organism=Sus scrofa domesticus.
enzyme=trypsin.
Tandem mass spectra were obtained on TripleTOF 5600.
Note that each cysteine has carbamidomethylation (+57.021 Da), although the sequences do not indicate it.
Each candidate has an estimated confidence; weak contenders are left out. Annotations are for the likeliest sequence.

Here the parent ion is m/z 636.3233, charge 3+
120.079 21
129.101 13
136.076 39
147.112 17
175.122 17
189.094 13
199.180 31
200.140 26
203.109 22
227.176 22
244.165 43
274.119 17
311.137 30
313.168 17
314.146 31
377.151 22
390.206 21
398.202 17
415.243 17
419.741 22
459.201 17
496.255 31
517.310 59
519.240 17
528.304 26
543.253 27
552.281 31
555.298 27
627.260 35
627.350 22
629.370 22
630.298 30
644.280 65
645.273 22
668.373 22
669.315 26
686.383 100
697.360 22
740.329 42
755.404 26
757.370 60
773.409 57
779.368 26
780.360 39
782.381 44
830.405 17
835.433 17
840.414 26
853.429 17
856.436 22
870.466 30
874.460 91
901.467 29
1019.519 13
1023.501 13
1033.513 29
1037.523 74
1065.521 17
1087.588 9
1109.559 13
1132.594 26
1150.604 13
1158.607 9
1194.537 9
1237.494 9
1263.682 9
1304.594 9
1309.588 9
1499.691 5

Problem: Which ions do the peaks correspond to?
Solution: {"y1-18": 129.101, "immonium Y": 136.076, "y1": 147.112, "internal II-28": 199.180, "internal II": 227.176, "y2": 244.165, "b3": 314.146, "y4-17": 398.202, "internal QCAV": 459.201, "y5": 528.304, "b6-17": 627.260, "y6": 629.370, "b6": 644.280, "y7-18": 668.373, "y7": 686.383, "b7-17": 740.329, "y8-18": 755.404, "b7": 757.370, "y8": 773.409, "b8-17": 853.429, "y9-18": 856.436, "y9": 874.460, "y10-18": 1019.519, "b9": 1033.513, "y10": 1037.523, "y11-18": 1132.594, "y11": 1150.604, "y12": 1263.682}

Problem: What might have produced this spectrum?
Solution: ANQCAVIIYTSGTIGNPK
Estimated confidence: 0.90

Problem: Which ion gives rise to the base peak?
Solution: The annotation at m/z 686.383 is y7, which stands for the last 7 residues (GTIGNPK), charge 1+.

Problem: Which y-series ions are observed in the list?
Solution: y1, y2, y5, y6, y7, y8, y9, y10, y11 and y12.